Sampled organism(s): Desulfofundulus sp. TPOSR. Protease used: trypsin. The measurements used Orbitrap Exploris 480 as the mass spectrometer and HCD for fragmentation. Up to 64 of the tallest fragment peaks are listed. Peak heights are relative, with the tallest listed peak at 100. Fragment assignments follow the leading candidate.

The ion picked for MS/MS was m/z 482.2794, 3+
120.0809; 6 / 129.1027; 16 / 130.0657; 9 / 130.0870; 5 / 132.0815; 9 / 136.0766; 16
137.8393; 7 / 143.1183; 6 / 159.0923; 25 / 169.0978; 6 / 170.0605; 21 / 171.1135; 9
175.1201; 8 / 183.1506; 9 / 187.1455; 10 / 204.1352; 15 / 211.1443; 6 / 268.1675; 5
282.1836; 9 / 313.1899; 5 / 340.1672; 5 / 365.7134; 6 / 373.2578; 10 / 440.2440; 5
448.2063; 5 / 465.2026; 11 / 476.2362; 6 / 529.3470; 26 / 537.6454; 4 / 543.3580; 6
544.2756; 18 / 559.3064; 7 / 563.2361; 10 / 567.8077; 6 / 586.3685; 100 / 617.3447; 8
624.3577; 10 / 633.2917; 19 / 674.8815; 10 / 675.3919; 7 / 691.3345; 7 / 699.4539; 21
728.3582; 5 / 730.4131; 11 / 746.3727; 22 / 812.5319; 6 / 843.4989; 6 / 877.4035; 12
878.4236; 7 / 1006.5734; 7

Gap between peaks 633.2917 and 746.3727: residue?
Here the gap is 113.0810, a match for leucine or isoleucine (L/I) with its residue mass of 113.0841.

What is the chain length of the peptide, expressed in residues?
Number of residues: 14.

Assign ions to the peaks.
y1 +R 175.1201, y3 +VV 373.2578, y5 +GV 529.3470, y6 +G 586.3685, y7 +I 699.4539, y8 +L 812.5319, b4 465.2026, b6 +PA 633.2917, b7 +L 746.3727, b7-H2O 728.3582, internal-IG-CO 143.1183, internal-PA 169.0978, internal-IG 171.1135, internal-PAL 282.1836, internal-GGVV 313.1899, immonium Y 136.0766

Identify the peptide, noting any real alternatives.
YSVDPALIGGVVVR
Reliability: 99%

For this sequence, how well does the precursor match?
The error is +5.4 ppm, given a calculated m/z of 482.2768.

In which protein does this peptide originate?
ATP synthase subunit delta (atpH, A0A1M6HNW3, Desulfofundulus thermosubterraneus), residues 142 to 155.